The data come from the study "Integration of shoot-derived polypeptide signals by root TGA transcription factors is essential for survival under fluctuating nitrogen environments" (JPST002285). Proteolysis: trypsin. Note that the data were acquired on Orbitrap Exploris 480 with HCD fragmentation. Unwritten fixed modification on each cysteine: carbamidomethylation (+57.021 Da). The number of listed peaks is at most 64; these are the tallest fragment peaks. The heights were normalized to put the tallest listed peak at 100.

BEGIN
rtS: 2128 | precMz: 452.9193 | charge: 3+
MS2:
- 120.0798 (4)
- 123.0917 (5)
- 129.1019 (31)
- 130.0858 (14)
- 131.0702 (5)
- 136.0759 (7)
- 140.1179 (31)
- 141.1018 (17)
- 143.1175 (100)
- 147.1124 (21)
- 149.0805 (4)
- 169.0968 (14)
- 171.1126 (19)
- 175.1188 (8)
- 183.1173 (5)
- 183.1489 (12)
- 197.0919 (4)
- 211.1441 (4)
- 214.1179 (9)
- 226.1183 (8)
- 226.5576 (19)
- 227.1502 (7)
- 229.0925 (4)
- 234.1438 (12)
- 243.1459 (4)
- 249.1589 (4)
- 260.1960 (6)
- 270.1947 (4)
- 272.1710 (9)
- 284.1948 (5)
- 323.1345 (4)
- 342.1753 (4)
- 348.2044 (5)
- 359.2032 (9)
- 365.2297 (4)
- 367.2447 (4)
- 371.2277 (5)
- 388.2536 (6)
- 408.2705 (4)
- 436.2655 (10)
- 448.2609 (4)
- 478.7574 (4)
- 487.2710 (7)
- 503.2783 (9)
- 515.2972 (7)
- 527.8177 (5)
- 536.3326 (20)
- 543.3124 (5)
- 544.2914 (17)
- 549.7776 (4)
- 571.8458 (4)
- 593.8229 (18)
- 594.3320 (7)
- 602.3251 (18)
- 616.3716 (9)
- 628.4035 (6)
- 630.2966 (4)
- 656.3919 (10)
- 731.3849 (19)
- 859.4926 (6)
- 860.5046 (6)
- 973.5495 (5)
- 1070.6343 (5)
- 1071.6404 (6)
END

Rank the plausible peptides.
GLVNNKDLDQLK
Match confidence: 99%

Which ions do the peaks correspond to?
129.1019 = y1-H2O, 130.0858 = y1-NH3, 143.1175 = a2, 147.1124 = y1, 171.1126 = b2, 214.1179 = int VN, 229.0925 = int NN, 243.1459 = int NK, 260.1960 = y2, 371.2277 = y3-NH3, 388.2536 = y3, 478.7574 = y8-NH3++, 487.2710 = y8++, 503.2783 = y4, 544.2914 = y9++, 593.8229 = y10++, 616.3716 = y5, 731.3849 = y6, 859.4926 = y7, 973.5495 = y8

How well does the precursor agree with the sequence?
A theoretical m/z of 452.9209 puts the error at -3.5 ppm.

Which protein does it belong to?
Serine hydroxymethyltransferase 4 (SHM4, O23254), residues 436 to 447 (not unique: other genes encoding it, 2).